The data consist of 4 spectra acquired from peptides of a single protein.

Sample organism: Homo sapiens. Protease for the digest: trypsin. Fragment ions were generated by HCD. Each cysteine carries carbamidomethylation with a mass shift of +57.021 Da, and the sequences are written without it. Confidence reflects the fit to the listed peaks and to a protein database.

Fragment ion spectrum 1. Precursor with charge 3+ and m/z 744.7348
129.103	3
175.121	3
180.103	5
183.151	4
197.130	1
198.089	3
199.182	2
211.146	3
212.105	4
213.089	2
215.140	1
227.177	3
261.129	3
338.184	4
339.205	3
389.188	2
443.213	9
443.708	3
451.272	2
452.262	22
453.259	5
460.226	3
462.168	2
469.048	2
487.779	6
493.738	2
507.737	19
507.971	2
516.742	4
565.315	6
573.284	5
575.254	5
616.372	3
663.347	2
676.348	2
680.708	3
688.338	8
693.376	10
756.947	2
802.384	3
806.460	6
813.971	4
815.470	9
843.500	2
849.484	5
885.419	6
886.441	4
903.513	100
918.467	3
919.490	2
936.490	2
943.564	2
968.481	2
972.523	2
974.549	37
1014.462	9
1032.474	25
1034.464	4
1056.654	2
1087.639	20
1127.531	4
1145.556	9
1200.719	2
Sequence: LM[Oxidation]QADLGGTEILAPLQNIYR
Match probability: 0.99
Other possibilities: none in contention
Peaks accounted for: 175.121 y1; 338.184 y2; 451.272 y3; 565.315 y4; 693.376 y5; 806.460 y6; 903.513 y7; 452.262 y7²⁺; 974.549 y8; 487.779 y8²⁺; 1087.639 y9; 1200.719 y10; 261.129 b2; 389.188 b3; 460.226 b4; 575.254 b5; 688.338 b6; 802.384 b8; 1032.474 b10; 1145.556 b11; 676.348 y5-NH3; 197.130 b2-CH4SO; 885.419 b9-H2O; 968.481 b10-CH4SO; 1014.462 b10-H2O; 183.151 PL-CO internal; 199.182 IL-CO internal; 211.146 PL internal; 227.177 IL internal; 339.205 PLQ internal; 462.168 M[Oxidation]QAD internal

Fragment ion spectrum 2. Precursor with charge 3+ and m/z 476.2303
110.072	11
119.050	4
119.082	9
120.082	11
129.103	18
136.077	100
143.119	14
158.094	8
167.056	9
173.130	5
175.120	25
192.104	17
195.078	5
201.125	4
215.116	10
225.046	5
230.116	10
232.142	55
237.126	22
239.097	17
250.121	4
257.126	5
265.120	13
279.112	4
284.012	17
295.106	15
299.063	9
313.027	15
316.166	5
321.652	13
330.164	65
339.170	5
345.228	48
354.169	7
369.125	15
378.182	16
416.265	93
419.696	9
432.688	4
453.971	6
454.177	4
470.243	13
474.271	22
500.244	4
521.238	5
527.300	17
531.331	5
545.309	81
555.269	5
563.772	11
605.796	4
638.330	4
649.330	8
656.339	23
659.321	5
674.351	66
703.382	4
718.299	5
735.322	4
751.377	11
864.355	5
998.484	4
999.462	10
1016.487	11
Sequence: YTQQTMEEALGR
Match probability: 0.99
Other possibilities: none in contention
Peaks accounted for: 175.120 y1; 232.142 y2; 345.228 y3; 416.265 y4; 545.309 y5; 674.351 y6; 265.120 b2; 521.238 b4; 158.094 y1-NH3; 215.116 y2-NH3; 527.300 y5-H2O; 656.339 y6-H2O; 1016.487 y9-H2O; 735.322 b6-H2O; 864.355 b7-H2O; 237.126 a2; 230.116 TQ internal; 257.126 QQ internal; 136.077 Imm-Y

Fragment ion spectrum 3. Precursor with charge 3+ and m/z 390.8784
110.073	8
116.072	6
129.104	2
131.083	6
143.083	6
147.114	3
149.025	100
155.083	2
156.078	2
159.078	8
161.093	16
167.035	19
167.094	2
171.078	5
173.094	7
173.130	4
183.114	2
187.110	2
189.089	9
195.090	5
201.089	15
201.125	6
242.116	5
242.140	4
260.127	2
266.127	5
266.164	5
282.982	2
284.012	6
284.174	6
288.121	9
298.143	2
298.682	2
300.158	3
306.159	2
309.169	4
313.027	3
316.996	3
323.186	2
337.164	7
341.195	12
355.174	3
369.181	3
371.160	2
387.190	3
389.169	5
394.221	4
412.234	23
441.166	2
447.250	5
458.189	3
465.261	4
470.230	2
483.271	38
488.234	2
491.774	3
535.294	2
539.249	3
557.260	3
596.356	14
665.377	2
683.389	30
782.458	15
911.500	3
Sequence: TSAQ[Deamidated]VSLAAGHK
Match probability: 0.99
Other possibilities: none in contention
Peaks accounted for: 147.114 y1; 284.174 y2; 341.195 y3; 412.234 y4; 483.271 y5; 242.140 y5²⁺; 596.356 y6; 298.682 y6²⁺; 683.389 y7; 782.458 y8; 911.500 y9; 491.774 y10²⁺; 535.294 y11²⁺; 189.089 b2; 260.127 b3; 389.169 b4; 488.234 b5; 129.104 y1-H2O; 266.164 y2-H2O; 323.186 y3-H2O; 394.221 y4-H2O; 665.377 y7-H2O; 447.250 y9-H2O²⁺; 171.078 b2-H2O; 242.116 b3-H2O; 371.160 b4-H2O; 470.230 b5-H2O; 557.260 b6-H2O; 161.093 a2; 131.083 SA-CO internal; 143.083 AA internal; 159.078 SA internal; 167.094 GH-CO internal; 173.094 AQ[Deamidated]-CO internal; 173.130 SL-CO internal; 183.114 SL-H2O internal; 187.110 VS internal; 195.090 GH internal; 201.089 AQ[Deamidated] internal; 201.125 SL internal; 266.127 AGH internal; 288.121 SAQ[Deamidated] internal; 300.158 AQ[Deamidated]V internal; 337.164 AAGH internal; 387.190 SAQ[Deamidated]V internal; 110.073 Imm-H

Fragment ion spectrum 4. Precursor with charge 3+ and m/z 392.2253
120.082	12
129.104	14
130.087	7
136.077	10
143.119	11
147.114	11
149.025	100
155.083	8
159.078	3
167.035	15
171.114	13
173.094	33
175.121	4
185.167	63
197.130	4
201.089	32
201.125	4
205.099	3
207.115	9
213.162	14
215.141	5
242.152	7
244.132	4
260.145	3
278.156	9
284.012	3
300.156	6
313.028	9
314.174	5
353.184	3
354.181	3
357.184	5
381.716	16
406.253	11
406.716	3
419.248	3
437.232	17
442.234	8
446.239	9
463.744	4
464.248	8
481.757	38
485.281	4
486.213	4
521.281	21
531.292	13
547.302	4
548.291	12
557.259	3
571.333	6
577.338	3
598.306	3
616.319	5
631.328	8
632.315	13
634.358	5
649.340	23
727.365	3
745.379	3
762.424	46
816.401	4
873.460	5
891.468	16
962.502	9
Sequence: IVAELQDKMK
Match probability: 0.99
Other possibilities: none in contention
Peaks accounted for: 147.114 y1; 278.156 y2; 406.253 y3; 521.281 y4; 649.340 y5; 762.424 y6; 381.716 y6²⁺; 891.468 y7; 446.239 y7²⁺; 962.502 y8; 481.757 y8²⁺; 531.292 y9²⁺; 213.162 b2; 129.104 y1-H2O; 130.087 y1-NH3; 260.145 y2-H2O; 631.328 y5-H2O; 632.315 y5-NH3; 873.460 y7-H2O; 437.232 y7-H2O²⁺; 185.167 a2; 143.119 VA-CO internal; 171.114 VA internal; 173.094 AE-CO internal; 201.089 AE internal; 242.152 LQ internal; 244.132 DK internal; 300.156 VAE internal; 314.174 AEL internal; 442.234 AELQ internal

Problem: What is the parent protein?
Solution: von Willebrand factor A domain-containing protein 5A (VWA5A, O00534).

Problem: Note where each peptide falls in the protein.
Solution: IVAELQDKMK (73-82), TSAQVSLAAGHK (212-223), YTQQTMEEALGR (345-356), LMQADLGGTEILAPLQNIYR (359-378).

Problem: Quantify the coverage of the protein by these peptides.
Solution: 54 of the 786 residues, or 7%.